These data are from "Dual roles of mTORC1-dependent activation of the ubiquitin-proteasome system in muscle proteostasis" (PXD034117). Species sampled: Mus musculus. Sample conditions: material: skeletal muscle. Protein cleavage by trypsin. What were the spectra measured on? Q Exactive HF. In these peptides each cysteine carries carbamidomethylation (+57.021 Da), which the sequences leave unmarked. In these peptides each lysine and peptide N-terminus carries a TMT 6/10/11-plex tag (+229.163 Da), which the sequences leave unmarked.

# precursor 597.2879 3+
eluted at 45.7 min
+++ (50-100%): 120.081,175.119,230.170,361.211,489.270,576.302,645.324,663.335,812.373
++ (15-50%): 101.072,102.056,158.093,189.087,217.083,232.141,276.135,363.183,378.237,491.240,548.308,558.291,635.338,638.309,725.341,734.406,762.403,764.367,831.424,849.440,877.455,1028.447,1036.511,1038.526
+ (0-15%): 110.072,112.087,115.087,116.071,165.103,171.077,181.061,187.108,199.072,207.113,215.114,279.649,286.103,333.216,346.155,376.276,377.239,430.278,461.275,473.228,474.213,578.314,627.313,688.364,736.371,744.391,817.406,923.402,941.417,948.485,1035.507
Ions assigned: 101.072: immonium Q, 102.056: immonium E, 112.087: immonium R-NH3, 120.081: immonium F, 158.093: y1-NH3, 175.119: y1, 187.108: internal-SV, 189.087: internal-SE-CO, 199.072: internal-SE-H2O, 215.114: y2-NH3, 217.083: internal-SE, 230.170: cleaved tag, 232.141: y2, 276.135: internal-FQ, 333.216: a1, 346.155: y3-NH3, 361.211: b1, 363.183: y3, 461.275: a2, 473.228: y4-H2O, 474.213: y4-NH3, 489.270: b2, 491.240: y4, 548.308: a3, 558.291: b3-H2O, 576.302: b3, 635.338: a4, 638.309: y5, 645.324: b4-H2O, 663.335: b4, 725.341: y6, 734.406: a5, 744.391: b5-H2O, 762.403: b5, 812.373: y7, 831.424: b6-H2O, 849.440: b6, 923.402: y8-H2O, 941.417: y8, 1028.447: y9
Shortlist:
- MQSSVSESSFQMGR | very high
Mods: only the fixed ones
Chemical formula: C70[13C]4H121N20[15N]O26S2
Precursor mass error: +4.5 ppm
Matched intensity: 79%
Backbone bonds with an ion: 13 of 13
Protein: Synaptopodin-2 (Synpo2, Q91YE8)
Residues: 538-551
Probable co-eluting peptide: FEEELAAR, 2+, precursor 597.32. Ions: 430.278: y4, 688.364: y6, 764.367: b4, 817.406: y7, 877.455: b5, 948.485: b6